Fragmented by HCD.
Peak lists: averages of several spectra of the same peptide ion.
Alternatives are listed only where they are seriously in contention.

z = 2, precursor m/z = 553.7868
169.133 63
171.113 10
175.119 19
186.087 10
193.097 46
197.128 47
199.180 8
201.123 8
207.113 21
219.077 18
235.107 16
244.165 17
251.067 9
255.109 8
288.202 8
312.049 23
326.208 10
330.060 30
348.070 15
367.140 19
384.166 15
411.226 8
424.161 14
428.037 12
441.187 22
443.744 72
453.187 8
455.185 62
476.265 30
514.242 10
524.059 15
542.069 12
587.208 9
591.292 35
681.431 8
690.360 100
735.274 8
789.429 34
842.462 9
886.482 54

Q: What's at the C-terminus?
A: Arginine (R)

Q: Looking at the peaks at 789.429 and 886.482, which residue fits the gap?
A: Gap of 97.053 observed, consistent with residue mass 97.053 for proline (P).

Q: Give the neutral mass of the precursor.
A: It comes to 1105.559 Da, via (m/z − 1.00728) × 2.

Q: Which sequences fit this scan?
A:
* GYPVVDMGIR - confident, 99%

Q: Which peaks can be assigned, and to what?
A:
ion	m/z
y6	690.360
y8 2+	443.744
int(PV-CO)	169.133
y8	886.482
int(PV)	197.128
a2	193.097
y5	591.292
y7	789.429
y4	476.265
y1	175.119
int(GI)	171.113
y2	288.202
int(PVVD)	411.226